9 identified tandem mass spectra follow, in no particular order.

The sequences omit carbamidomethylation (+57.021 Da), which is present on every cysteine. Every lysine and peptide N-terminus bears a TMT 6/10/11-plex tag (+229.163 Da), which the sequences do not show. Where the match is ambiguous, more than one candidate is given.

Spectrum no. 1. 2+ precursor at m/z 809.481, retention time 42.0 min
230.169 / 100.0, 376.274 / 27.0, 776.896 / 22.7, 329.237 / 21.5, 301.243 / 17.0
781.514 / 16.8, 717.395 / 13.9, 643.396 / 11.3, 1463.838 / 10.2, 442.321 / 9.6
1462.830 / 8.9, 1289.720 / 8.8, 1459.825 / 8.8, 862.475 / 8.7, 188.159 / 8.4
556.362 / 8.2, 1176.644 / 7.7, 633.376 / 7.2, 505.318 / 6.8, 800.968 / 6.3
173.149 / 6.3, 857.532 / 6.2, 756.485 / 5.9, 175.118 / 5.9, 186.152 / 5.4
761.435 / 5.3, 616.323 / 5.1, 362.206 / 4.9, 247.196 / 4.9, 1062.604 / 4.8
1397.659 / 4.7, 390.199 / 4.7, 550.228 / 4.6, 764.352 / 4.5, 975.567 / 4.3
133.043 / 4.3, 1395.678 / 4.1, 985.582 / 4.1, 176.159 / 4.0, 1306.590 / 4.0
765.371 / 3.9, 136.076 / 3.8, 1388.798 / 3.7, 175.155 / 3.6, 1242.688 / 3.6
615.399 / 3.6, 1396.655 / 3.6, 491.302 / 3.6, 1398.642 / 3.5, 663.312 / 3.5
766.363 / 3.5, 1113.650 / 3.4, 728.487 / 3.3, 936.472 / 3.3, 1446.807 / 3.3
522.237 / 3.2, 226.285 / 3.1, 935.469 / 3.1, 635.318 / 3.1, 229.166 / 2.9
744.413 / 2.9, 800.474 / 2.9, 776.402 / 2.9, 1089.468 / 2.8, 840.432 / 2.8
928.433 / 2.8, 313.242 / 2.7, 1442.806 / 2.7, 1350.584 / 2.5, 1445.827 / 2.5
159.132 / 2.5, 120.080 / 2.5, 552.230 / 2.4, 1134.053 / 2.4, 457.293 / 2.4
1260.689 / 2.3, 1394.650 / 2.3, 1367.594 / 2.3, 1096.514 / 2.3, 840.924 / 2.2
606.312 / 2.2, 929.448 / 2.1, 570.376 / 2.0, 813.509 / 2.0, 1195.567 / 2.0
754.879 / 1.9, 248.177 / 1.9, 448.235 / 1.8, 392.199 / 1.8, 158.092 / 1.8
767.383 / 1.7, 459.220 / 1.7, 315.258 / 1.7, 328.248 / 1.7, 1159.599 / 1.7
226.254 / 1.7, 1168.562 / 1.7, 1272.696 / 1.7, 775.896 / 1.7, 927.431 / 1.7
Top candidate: VLNSLTQQEK [confident]
Peak labels: intact tag = 230.169, a1 = 301.243, b1 = 329.237, y1 = 376.274, b2 = 442.321, y2 = 505.318, b3 = 556.362, a4 = 615.399, y3 = 633.376, b4 = 643.396, a5 = 728.487, y4-NH3 = 744.413, b5 = 756.485, y4 = 761.435, parent-H2O^2+ = 800.474, parent-NH3^2+ = 800.968, b6 = 857.532, y5 = 862.475, y6 = 975.567, b7 = 985.582, y7 = 1062.604, b8 = 1113.650, y8-NH3 = 1159.599, y8 = 1176.644, b9 = 1242.688, y9-NH3 = 1272.696, y9 = 1289.720

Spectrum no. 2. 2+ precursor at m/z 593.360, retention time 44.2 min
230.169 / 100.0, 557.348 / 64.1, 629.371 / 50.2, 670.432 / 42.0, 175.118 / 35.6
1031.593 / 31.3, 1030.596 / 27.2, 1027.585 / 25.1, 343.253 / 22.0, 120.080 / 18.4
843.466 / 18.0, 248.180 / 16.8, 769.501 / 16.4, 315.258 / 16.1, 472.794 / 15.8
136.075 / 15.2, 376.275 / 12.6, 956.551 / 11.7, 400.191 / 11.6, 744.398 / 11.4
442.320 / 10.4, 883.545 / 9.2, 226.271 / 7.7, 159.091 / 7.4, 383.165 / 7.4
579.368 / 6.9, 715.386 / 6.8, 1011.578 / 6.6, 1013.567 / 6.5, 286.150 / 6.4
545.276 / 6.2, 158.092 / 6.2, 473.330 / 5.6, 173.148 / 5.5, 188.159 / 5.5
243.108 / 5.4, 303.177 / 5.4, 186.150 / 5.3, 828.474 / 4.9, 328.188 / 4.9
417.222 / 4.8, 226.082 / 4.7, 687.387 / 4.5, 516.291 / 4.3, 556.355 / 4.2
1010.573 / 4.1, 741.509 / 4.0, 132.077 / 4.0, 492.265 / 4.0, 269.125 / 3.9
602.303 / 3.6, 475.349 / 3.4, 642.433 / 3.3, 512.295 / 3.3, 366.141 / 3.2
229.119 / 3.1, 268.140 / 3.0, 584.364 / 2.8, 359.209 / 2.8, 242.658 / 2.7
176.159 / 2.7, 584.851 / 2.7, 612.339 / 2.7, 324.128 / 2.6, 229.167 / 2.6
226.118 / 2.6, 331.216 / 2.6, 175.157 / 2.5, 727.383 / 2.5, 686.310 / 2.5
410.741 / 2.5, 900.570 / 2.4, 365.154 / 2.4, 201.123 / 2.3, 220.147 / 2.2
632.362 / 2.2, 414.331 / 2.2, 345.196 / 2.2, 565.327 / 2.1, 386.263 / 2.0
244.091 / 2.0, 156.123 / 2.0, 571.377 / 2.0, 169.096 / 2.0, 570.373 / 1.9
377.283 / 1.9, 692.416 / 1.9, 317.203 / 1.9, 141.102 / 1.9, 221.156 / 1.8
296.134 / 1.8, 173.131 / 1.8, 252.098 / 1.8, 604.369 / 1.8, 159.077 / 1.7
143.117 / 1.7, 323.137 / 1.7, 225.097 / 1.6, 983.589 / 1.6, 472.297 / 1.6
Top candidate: LVDLVNQR [confident]
Peak labels: y1-NH3 = 158.092, y1 = 175.118, internal-DL-CO = 201.123, internal-DL = 229.119, intact tag = 230.169, internal-NQ = 243.108, y2-NH3 = 286.150, y2 = 303.177, a1 = 315.258, internal-VDL = 328.188, b1 = 343.253, y3-NH3 = 400.191, a2 = 414.331, y3 = 417.222, b2 = 442.320, y4 = 516.291, b3 = 557.348, parent-NH3^2+ = 584.851, y5-NH3 = 612.339, y5 = 629.371, a4 = 642.433, b4 = 670.432, a5 = 741.509, y6 = 744.398, b5 = 769.501, y7 = 843.466, b6 = 883.545

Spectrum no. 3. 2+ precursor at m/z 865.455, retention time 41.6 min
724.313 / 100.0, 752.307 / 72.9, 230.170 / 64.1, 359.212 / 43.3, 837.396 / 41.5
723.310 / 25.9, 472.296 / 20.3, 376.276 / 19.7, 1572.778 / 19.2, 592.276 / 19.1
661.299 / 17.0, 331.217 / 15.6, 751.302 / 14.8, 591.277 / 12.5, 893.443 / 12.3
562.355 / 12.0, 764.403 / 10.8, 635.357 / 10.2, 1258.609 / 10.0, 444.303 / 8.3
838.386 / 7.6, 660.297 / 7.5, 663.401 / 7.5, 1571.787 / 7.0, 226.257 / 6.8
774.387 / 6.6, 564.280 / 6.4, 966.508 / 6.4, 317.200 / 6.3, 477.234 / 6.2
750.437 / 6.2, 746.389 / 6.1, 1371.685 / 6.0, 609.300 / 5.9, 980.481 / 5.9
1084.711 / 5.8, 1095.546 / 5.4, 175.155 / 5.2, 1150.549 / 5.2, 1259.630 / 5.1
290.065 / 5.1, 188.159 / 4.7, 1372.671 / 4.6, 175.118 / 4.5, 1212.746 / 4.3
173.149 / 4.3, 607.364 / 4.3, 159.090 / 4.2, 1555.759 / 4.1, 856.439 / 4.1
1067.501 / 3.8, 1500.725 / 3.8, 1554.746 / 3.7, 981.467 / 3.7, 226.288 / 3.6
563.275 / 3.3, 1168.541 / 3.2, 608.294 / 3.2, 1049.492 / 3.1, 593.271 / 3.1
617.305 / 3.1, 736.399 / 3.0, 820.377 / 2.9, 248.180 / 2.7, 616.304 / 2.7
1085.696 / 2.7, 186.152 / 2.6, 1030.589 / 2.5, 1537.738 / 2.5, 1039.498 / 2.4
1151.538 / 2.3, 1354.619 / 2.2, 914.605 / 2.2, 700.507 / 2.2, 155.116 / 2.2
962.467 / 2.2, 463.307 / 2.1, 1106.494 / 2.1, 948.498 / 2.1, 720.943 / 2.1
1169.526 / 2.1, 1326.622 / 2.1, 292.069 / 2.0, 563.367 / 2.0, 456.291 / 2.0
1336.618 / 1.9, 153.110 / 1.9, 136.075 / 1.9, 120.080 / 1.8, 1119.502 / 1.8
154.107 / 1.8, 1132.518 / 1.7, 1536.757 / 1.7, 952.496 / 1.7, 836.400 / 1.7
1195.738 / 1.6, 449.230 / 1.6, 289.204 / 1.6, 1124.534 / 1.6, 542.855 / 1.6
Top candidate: EIYEESSTWK [confident]
Peak labels: imm(Y) = 136.075, imm(W) = 159.090, intact tag = 230.170, a1 = 331.217, b1 = 359.212, y1 = 376.276, a2 = 444.303, b2 = 472.296, y2 = 562.355, a3 = 607.364, b3 = 635.357, y3 = 663.401, b4-H2O = 746.389, y4 = 750.437, b4 = 764.403, parent-H2O^2+ = 856.439, b5 = 893.443, y6-H2O = 948.498, b6-H2O = 962.467, y6 = 966.508, b6 = 980.481, b7-H2O = 1049.492, b7 = 1067.501, y7 = 1095.546, b8-H2O = 1150.549, b8 = 1168.541, y8 = 1258.609, b9-H2O = 1336.618, b9 = 1354.619, y9 = 1371.685

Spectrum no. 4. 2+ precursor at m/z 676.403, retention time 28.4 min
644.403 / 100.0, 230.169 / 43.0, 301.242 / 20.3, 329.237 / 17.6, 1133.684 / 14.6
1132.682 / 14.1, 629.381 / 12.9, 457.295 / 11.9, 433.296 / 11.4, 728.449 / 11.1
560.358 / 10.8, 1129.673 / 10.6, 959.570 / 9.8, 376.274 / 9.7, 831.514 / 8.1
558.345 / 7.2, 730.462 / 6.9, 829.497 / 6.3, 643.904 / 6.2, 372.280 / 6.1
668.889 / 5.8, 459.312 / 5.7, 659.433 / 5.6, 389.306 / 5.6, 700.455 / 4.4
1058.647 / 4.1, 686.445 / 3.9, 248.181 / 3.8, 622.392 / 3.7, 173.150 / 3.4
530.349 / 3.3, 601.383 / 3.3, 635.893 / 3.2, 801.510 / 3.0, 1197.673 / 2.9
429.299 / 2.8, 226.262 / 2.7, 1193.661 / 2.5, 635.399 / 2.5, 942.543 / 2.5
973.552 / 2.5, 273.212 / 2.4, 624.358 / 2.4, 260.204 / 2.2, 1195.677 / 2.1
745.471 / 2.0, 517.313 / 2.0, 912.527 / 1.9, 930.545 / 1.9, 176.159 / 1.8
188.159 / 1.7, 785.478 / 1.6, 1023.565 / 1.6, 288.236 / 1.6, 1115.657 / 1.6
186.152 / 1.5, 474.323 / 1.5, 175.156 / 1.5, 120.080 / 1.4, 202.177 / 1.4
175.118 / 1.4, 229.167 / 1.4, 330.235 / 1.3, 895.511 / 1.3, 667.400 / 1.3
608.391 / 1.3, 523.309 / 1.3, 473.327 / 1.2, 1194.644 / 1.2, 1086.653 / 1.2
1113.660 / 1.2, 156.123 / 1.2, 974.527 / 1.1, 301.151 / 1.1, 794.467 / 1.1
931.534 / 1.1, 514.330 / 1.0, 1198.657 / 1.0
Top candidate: VQTAVTM[Oxidation]K [confident]
Peak labels: intact tag = 230.169, internal-QTA = 301.151, a1 = 301.242, b1 = 329.237, y1 = 376.274, a2 = 429.299, b2 = 457.295, y2-CH4SO = 459.312, y2 = 523.309, a3 = 530.349, b3 = 558.345, y3-CH4SO = 560.358, a4 = 601.383, y3 = 624.358, b4 = 629.381, parent-CH4SO^2+ = 644.403, y4-CH4SO = 659.433, parent-H2O^2+ = 667.400, a5 = 700.455, b5 = 728.449, y5-CH4SO = 730.462, y5 = 794.467, b6 = 829.497, y6-CH4SO = 831.514, y6 = 895.511, y7-CH4SO = 959.570, y7 = 1023.565

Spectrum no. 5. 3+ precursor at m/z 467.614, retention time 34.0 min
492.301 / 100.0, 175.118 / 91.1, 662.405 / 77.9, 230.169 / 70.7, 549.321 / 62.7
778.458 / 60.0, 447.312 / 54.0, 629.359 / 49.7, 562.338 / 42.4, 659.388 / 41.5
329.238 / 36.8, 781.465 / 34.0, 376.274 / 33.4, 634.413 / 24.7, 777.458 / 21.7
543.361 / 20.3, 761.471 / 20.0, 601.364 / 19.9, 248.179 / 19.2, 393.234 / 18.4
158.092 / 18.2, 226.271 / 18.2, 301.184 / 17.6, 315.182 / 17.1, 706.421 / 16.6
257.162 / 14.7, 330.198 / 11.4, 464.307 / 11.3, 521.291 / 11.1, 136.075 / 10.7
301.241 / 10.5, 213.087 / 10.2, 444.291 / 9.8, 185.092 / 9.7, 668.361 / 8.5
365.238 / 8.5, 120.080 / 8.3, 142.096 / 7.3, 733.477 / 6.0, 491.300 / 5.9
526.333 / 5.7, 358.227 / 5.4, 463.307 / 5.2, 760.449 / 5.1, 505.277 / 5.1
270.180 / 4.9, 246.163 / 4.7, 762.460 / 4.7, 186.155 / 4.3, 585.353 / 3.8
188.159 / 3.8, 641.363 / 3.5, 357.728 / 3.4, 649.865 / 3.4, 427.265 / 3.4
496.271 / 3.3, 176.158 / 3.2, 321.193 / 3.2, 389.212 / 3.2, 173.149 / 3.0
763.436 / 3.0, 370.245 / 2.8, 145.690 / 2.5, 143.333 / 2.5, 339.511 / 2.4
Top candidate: VYHLPDAK [confident]
Peak labels: imm(Y) = 136.075, intact tag = 230.169, a1 = 301.241, b3^2+ = 315.182, y4-H2O^2+ = 321.193, b1 = 329.238, y4^2+ = 330.198, y1 = 376.274, y2 = 447.312, a2 = 464.307, b2 = 492.301, y3 = 562.338, a3 = 601.364, b3 = 629.359, y4 = 659.388

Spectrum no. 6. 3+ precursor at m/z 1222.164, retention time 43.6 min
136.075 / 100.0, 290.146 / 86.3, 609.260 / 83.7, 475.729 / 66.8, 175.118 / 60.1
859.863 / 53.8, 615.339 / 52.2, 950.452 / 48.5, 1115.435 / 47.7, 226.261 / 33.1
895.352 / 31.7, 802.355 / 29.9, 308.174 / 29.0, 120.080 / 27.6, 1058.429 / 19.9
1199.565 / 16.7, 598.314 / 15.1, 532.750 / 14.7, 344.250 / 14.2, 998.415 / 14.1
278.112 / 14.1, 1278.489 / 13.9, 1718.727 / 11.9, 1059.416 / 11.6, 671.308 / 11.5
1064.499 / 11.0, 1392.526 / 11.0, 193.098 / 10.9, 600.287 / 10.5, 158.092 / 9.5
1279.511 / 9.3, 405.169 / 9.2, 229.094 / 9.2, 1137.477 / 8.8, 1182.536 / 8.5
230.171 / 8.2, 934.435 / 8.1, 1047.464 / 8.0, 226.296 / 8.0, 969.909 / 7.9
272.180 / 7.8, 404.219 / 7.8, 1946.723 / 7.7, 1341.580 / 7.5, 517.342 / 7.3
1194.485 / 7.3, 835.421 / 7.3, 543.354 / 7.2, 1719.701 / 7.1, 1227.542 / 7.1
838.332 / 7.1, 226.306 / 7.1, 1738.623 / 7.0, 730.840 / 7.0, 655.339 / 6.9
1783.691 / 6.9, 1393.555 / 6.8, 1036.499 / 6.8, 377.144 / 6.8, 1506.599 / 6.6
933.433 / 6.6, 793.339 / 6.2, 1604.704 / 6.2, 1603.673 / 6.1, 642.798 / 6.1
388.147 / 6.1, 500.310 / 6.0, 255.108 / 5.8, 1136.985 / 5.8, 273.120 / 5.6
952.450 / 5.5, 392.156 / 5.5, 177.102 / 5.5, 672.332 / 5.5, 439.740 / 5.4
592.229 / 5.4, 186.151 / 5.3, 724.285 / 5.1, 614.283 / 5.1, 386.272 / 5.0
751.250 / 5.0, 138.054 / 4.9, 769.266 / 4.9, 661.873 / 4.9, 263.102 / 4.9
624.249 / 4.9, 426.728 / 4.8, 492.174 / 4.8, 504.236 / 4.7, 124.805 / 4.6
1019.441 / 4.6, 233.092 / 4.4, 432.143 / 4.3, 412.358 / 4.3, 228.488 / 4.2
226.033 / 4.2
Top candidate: RGGDGYDGGYGGFDDYGGYNNYGYGNDGFDDR [confident]
Peak labels: imm(F) = 120.080, imm(Y) = 136.075, y1-NH3 = 158.092, y1 = 175.118, internal-NN = 229.094, intact tag = 230.171, internal-FD = 263.102, y2-NH3 = 273.120, internal-YN = 278.112, y2 = 290.146, b4^2+ = 308.174, internal-GGFD = 377.144, b1 = 386.272, y3-NH3 = 388.147, internal-YNN = 392.156, y3 = 405.169, b7^2+ = 475.729, b3 = 500.310, b8^2+ = 504.236, b9^2+ = 532.750, y5-NH3 = 592.229, b4-NH3 = 598.314, y5 = 609.260, b10^2+ = 614.283, b4 = 615.339, b11^2+ = 642.798, b5-NH3 = 655.339, b12^2+ = 671.308, y6 = 724.285, b14-H2O^2+ = 793.339, b14^2+ = 802.355, b6 = 835.421, y7 = 838.332, b15^2+ = 859.863, y8 = 895.352, b7-NH3 = 933.433, b7 = 950.452, b17^2+ = 969.909, b18^2+ = 998.415, a9 = 1036.499, b9-NH3 = 1047.464, y9 = 1058.429, b9 = 1064.499, y10 = 1115.435, b20^2+ = 1136.985, b20^2+ M+1 = 1137.477, a10 = 1199.565, b10 = 1227.542, y11 = 1278.489, b12 = 1341.580, y12 = 1392.526, y13 = 1506.599, b14 = 1603.673, b15 = 1718.727, y16 = 1783.691, y17 = 1946.723

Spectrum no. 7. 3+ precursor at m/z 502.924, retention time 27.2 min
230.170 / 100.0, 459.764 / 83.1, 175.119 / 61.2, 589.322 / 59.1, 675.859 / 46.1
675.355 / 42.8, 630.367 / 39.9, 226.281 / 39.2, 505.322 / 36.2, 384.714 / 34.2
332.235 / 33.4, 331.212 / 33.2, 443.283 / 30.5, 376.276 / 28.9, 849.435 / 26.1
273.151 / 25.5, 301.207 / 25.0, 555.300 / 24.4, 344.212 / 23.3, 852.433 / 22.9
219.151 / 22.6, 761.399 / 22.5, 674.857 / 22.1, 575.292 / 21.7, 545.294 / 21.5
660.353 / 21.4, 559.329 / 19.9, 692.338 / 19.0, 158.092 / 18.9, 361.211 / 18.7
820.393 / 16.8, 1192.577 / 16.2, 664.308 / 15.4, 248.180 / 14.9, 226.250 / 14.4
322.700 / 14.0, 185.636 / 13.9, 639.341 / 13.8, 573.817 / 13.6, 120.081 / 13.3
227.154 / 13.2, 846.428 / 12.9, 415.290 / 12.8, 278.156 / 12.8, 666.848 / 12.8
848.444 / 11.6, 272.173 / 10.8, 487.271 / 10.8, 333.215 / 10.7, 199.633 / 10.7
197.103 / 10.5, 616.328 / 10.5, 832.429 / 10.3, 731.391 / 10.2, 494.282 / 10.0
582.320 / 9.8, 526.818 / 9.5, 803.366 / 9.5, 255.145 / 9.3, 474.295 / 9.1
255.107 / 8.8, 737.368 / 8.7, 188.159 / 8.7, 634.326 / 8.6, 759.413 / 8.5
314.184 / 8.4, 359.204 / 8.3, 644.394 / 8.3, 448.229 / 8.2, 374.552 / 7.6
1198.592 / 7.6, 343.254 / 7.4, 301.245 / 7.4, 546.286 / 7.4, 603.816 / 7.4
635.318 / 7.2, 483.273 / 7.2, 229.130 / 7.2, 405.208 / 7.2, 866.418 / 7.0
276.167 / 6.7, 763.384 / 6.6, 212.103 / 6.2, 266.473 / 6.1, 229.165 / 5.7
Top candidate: APM[Oxidation]AAQGMVETR [probable]
Peak labels: y1-NH3 = 158.092, y1 = 175.119, intact tag = 230.170, y2 = 276.167, b1 = 301.207, y3 = 405.208, b3 = 545.294, b4 = 616.328, y5 = 635.318, y6 = 692.338, y7-NH3 = 803.366, y7 = 820.393

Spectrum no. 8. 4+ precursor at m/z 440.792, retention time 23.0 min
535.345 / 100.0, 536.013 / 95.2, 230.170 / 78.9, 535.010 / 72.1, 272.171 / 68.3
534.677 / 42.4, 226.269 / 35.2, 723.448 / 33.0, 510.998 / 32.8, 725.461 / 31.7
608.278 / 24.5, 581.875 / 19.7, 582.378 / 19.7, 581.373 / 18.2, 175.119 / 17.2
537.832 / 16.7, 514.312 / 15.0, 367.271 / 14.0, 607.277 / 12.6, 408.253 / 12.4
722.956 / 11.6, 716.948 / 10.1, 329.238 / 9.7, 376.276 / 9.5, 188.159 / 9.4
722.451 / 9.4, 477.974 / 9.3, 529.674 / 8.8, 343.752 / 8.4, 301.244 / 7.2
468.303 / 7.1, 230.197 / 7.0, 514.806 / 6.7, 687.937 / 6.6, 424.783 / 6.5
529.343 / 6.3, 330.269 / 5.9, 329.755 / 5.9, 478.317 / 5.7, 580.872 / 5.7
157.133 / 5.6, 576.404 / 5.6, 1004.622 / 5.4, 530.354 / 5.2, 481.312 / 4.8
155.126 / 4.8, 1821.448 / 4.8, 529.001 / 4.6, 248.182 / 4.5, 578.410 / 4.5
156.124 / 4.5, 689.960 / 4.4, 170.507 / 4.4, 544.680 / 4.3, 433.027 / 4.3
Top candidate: VKPEDKK [probable]
Peak labels: intact tag = 230.170, a1 = 301.244, b1 = 329.238, b2^2+ = 343.752, y2^2+ = 367.271, y1 = 376.276, y3^2+ = 424.783, y6^3+ = 477.974, b5^2+ = 514.312, y5^2+ = 537.832

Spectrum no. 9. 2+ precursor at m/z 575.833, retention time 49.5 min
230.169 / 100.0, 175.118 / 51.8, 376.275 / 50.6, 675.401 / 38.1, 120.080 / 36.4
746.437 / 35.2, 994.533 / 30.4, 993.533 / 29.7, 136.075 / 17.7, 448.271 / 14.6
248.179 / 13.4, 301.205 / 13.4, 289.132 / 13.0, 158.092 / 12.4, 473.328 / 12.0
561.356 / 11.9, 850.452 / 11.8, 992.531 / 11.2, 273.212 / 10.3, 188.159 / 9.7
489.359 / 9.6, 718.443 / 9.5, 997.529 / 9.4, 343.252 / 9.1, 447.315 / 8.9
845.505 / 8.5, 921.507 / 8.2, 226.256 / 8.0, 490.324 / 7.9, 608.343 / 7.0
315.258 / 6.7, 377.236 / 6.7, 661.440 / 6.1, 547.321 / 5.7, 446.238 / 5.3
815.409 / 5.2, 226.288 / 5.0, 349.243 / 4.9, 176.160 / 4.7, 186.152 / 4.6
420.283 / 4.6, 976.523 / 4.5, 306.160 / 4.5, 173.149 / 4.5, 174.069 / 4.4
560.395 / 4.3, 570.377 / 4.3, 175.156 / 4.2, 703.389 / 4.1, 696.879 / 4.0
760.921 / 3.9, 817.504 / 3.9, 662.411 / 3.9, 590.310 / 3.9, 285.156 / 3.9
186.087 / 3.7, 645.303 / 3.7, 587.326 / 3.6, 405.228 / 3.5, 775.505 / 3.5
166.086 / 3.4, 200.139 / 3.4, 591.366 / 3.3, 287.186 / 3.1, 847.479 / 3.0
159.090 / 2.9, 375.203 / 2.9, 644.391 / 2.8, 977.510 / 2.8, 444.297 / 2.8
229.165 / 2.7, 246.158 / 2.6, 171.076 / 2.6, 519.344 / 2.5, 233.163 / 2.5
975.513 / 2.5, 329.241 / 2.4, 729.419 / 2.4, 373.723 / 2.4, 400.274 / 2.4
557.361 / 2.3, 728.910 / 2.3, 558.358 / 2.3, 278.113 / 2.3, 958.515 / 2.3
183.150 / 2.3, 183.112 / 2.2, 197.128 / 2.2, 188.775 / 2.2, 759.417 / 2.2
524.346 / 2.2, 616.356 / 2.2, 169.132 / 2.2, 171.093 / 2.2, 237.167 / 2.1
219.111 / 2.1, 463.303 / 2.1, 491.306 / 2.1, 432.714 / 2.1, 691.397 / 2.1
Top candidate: AFLNAVMR [confident]
Peak labels: imm(F) = 120.080, y1-NH3 = 158.092, y1 = 175.118, intact tag = 230.169, a1 = 273.212, internal-NAV = 285.156, y2-NH3 = 289.132, b1 = 301.205, y2 = 306.160, internal-FLN = 375.203, y3 = 405.228, a2 = 420.283, internal-FLNA = 446.238, b2 = 448.271, b3 = 561.356, y5 = 590.310, b4 = 675.401, y6 = 703.389, a5 = 718.443, b5-NH3 = 729.419, b5 = 746.437, a6 = 817.504, b6 = 845.505, y7 = 850.452

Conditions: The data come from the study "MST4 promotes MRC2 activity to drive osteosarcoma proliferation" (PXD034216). Source organism: Homo sapiens. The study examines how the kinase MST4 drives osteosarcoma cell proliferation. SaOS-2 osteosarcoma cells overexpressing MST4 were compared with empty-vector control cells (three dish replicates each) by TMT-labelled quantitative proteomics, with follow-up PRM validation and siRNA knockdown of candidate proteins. Sample details: strain: SaOS-2; material: osteosarcoma cells; tmt mix: MST4 overexpression and empty vector control, three replicates each. Cleavage enzyme: trypsin. The instrument was Orbitrap Fusion, and the fragmentation method was HCD.